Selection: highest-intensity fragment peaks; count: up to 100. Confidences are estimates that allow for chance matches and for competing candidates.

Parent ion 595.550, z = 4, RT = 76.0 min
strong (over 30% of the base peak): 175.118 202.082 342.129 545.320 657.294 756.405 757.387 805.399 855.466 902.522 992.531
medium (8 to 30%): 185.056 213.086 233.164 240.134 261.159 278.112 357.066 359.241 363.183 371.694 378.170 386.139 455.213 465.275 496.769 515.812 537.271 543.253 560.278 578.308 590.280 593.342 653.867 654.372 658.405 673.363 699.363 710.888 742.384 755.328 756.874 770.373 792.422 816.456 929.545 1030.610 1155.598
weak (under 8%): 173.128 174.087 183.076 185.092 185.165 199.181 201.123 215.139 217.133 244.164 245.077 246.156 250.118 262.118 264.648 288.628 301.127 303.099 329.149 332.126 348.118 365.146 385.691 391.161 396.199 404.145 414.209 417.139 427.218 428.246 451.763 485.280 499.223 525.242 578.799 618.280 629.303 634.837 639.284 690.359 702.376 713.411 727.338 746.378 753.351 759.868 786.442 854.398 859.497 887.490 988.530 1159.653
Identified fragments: 175.118 -> y(1) +R | 359.241 -> y(3) +AL | 593.342 -> y(5) +SF | 756.405 -> y(6) +Y | 855.466 -> y(7) +V | 428.246 -> y(7)²⁺ | 992.531 -> y(8) +H | 496.769 -> y(8)²⁺ | 1155.598 -> y(9) +Y | 578.308 -> y(9)²⁺ | 634.837 -> y(10)²⁺ +I | 699.363 -> y(11)²⁺ +E | 756.874 -> y(12)²⁺ +D | 805.399 -> y(13)²⁺ +P | 537.271 -> y(13)³⁺ | 414.209 -> b(3) +ERQ | 543.253 -> b(4) +E | 657.294 -> b(5) +N | 329.149 -> b(5)²⁺ | 770.373 -> b(6) +L | 385.691 -> b(6)²⁺ | 690.359 -> y(11)-H2O²⁺ | 396.199 -> b(3)-H2O | 525.242 -> b(4)-H2O | 639.284 -> b(5)-H2O | 753.351 -> b(6)-NH3 | 629.303 -> a(5) | 742.384 -> a(6) | 342.129 -> int. PDE | 455.213 -> int. LPDE | 618.280 -> int. PDEIY
Proposed peptide: ERQENLPDEIYHVYSFALR
Confidence in the match: 99%
Mods: none; Calculated mass: 2378.1655 Da; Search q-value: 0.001; From protein: N-terminal Xaa-Pro-Lys N-methyltransferase 1 (NTMT1, Q9BV86); Organism: Homo sapiens; Observed mass: 2378.171 Da; Peptide ends: one end was not made by the enzyme; Order taken from the database: E1-Q3, S15-F16, A17-L18

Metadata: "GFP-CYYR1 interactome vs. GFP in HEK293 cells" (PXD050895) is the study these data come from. Sample organism: Homo sapiens. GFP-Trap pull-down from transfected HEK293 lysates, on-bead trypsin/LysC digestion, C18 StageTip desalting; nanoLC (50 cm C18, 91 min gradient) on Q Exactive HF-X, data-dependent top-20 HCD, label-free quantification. Sample conditions: strain: HEK293; material: cell lysate; extract: GFP-Trap affinity pull-down. For digestion, trypsin was used. The instrument in this experiment was Q Exactive HF-X; ions were fragmented by HCD.